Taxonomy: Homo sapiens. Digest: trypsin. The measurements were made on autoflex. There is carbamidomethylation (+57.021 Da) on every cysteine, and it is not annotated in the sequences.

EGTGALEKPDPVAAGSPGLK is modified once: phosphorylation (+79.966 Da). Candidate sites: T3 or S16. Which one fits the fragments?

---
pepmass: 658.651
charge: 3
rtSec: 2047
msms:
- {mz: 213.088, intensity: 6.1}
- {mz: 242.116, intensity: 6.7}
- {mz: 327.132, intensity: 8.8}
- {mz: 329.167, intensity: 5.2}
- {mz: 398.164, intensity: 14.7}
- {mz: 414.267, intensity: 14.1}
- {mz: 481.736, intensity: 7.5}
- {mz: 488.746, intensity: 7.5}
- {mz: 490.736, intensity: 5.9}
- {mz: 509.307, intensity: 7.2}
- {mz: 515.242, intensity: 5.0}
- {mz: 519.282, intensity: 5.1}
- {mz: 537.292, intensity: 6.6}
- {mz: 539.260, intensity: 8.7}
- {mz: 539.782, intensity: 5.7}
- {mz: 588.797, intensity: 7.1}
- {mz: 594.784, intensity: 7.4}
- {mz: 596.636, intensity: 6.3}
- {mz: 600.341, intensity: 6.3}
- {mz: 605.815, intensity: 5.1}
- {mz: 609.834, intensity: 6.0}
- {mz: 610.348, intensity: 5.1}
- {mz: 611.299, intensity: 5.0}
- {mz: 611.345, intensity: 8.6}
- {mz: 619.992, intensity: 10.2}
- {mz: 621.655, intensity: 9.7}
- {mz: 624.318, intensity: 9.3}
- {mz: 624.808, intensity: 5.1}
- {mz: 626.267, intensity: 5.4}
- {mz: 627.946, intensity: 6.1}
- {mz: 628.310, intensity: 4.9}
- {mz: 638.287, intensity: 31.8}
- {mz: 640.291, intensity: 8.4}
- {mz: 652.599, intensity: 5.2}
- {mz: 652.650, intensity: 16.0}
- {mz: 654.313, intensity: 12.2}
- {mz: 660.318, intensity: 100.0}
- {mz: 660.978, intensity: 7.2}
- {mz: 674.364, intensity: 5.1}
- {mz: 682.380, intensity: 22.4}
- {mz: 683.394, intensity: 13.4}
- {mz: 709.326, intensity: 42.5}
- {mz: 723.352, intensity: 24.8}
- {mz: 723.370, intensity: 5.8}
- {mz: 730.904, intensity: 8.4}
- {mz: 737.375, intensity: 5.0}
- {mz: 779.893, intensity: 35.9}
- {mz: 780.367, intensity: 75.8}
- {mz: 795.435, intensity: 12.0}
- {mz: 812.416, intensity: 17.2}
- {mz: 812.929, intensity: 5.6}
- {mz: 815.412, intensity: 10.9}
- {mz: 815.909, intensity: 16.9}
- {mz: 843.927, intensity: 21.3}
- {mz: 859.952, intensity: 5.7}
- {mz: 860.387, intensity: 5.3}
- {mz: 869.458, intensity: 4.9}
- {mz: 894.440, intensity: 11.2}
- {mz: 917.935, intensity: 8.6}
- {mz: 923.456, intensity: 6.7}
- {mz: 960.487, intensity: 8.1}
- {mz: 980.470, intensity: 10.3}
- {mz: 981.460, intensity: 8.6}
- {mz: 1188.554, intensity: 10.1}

The peptide is EGTGALEKPDPVAAGS[Phospho]PGLK; the site is S16. The observation of y(7) at 709.326, y(15)++ at 779.893 and y(8) at 780.367 is consistent with S16 and inconsistent with T3.

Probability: 0.99
Peak identities: 660.32 -> b(14)-NH3++ | 780.37 -> y(8) | 709.33 -> y(7) | 779.89 -> y(15)++ | 638.29 -> y(6) | 723.35 -> y(14)++ | 682.38 -> y(8)-H3PO4 | 843.93 -> y(17)++ | 815.91 -> y(16)++ 13C | 652.65 -> parent-H2O+++ | 398.16 -> b(5)-H2O | 414.27 -> y(4) | 894.44 -> y(18)++ | 815.41 -> y(16)++ | 980.47 -> b(10)-H2O | 1188.55 -> y(12) | 624.32 -> b(13)-H2O++ | 327.13 -> b(4)-H2O | 539.26 -> b(11)-H2O++ | 611.35 -> y(7)-H3PO4 | 981.46 -> b(10)-NH3 | 640.29 -> b(7)-H2O | 730.90 -> y(15)-H3PO4++ | 488.75 -> y(10)++ | 594.78 -> y(12)++ | 588.80 -> b(12)-H2O++ | 596.64 -> y(18)+++ | 213.09 -> internal-PD | 609.83 -> y(13)-H3PO4++ | 490.74 -> b(10)-H2O++ | 624.81 -> b(13)-NH3++ | 674.36 -> y(14)-H3PO4++